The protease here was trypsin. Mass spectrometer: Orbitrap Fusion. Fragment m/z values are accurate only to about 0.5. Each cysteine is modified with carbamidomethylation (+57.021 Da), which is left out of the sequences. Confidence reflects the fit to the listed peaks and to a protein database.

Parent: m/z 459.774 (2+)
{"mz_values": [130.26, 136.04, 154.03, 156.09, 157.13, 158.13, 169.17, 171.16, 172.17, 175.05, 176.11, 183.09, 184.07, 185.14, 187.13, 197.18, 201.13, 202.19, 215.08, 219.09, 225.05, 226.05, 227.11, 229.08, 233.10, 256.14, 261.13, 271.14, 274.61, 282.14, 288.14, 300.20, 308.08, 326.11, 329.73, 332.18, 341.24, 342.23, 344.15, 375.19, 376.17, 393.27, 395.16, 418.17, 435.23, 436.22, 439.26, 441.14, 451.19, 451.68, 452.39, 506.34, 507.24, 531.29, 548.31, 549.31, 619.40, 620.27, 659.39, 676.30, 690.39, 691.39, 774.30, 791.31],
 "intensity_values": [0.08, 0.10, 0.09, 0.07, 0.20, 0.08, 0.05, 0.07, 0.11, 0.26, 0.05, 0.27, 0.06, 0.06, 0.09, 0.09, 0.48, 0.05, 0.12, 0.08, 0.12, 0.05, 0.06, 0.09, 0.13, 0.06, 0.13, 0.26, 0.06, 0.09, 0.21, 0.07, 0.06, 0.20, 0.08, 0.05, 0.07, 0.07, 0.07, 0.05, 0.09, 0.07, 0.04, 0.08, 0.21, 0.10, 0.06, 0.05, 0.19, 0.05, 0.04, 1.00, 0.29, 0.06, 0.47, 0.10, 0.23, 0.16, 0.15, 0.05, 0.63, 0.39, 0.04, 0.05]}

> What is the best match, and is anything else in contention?
EVAIAFLR
Probability correct: 99%

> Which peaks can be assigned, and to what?
175.05 -> y1 | 288.14 -> y2 | 435.23 -> y3 | 506.34 -> y4 | 619.40 -> y5 | 690.39 -> y6 | 229.08 -> b2 | 300.20 -> b3 | 157.13 -> y1-18 | 271.14 -> y2-17 | 418.17 -> y3-17 | 282.14 -> b3-18 | 395.16 -> b4-18 | 201.13 -> a2 | 507.24 -> y4 iso1

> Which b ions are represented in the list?
b2 and b3.